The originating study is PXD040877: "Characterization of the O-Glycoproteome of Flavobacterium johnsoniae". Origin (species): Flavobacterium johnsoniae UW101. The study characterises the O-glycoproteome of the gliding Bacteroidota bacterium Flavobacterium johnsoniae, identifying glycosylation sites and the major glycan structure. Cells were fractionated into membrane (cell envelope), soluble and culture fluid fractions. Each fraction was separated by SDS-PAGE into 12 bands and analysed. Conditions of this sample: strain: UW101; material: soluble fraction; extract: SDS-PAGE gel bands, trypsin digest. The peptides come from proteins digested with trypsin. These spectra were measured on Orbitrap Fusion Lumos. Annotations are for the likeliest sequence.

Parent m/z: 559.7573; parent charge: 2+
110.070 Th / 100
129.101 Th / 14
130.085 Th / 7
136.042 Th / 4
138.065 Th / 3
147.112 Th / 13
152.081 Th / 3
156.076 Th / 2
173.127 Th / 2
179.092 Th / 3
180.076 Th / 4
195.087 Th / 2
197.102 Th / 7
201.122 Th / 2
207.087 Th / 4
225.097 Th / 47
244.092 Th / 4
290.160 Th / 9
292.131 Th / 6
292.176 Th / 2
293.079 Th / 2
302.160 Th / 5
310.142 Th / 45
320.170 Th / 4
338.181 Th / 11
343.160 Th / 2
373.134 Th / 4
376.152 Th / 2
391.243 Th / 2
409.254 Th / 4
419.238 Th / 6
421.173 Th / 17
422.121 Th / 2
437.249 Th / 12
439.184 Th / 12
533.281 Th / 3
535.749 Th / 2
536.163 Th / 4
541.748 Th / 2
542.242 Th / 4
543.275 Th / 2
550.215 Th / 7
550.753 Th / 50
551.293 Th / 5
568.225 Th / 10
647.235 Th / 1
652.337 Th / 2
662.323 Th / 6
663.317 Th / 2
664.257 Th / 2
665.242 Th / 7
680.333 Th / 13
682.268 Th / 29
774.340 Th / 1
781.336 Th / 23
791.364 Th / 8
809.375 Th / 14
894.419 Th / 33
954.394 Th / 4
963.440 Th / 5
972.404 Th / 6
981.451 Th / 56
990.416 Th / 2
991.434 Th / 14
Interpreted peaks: {"y1": 147.11, "y2": 310.14, "y3": 439.18, "y4": 568.23, "y5": 682.27, "y6": 781.34, "y7": 894.42, "y8": 981.45, "b2": 225.10, "b3": 338.18, "b4": 437.25, "b5": 551.29, "b6": 680.33, "b7": 809.38, "b8": 972.40, "y1-H2O": 129.10, "y1-NH3": 130.09, "y2-H2O": 292.13, "y3-H2O": 421.17, "y4-H2O": 550.22, "y5-H2O": 664.26, "y5-NH3": 665.24, "y8-H2O": 963.44, "b2-H2O": 207.09, "b3-H2O": 320.17, "b4-H2O": 419.24, "b5-H2O": 533.28, "b6-H2O": 662.32, "b7-H2O": 791.36, "b8-H2O": 954.39, "a2": 197.10, "a4": 409.25, "a6": 652.34, "p-H2O(2+)": 550.75, "int. SL-CO": 173.13, "int. SL": 201.12, "int. NE": 244.09, "int. EM(+31.99)": 293.08, "int. VNE": 343.16, "int. NEE": 373.13, "int. EEM(+31.99)": 422.12, "int. NEEM(+31.99)": 536.16, "immonium H": 110.07}
Leading candidate: HSLVNEEM(+31.99)K, 90%
Mods: dioxidation on M8
Molecular formula: C45H75N13O18S
Error: -6.5 ppm
Matched intensity: 90%
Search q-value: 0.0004
Protein: Citrate synthase (Fjoh_0367, A5FN11)
Precursor neutral mass: 1117.500 Da